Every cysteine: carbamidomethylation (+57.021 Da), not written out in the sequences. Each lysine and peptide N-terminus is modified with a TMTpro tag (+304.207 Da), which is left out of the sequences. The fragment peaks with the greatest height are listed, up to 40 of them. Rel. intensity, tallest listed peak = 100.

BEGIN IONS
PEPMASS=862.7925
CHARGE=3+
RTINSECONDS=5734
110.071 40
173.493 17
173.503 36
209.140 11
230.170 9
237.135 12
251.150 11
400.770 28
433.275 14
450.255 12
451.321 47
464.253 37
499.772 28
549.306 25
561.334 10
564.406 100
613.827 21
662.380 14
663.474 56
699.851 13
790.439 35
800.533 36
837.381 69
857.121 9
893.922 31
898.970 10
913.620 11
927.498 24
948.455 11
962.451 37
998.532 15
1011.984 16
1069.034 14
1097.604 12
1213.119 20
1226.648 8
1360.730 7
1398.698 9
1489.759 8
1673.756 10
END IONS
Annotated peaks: 564.406 = y2; 837.381 = b12++; 663.474 = y3; 451.321 = y1; 110.071 = H immonium; 962.451 = b14++; 464.253 = b5++; 800.533 = y4; 790.439 = b4; 893.922 = b13++; 499.772 = b6++; 400.770 = y4++; 549.306 = b7++; 927.498 = b5; 613.827 = b8++; 1011.984 = b15++; 998.532 = b6; 433.275 = b1; 662.380 = b3; 1069.034 = y16-NH3++; 699.851 = b10++; 237.135 = internal-HV; 1097.604 = b7; 913.620 = y5; 251.150 = internal-IH; 209.140 = internal-HV-CO; 561.334 = b2; 1673.756 = b12; 898.970 = y13++; 857.121 = prec-NH3+++; 1398.698 = b10; 1489.759 = y10; 1226.648 = b8; 1360.730 = y9
Call: QQTQHAVEGDCDIHVLK
Confidence: 99%
Other possibilities: none in contention
Monoisotopic mass: 2585.3517 Da | Mass error: +1.5 ppm | Share of listed intensity explained: 89% | Bond coverage: 14 of 16 | From protein: Alpha-2-HS-glycoprotein (AHSG, P12763) | Residues: 104-120 | Measured neutral mass: 2585.356 Da | Residues whose order the peaks leave open: G9-D10, C11-D12

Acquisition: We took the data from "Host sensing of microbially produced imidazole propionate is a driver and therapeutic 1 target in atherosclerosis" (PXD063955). The sample is from Mus musculus. The proteins were cleaved with trypsin. Mass spectrometer Orbitrap Fusion, fragmentation HCD.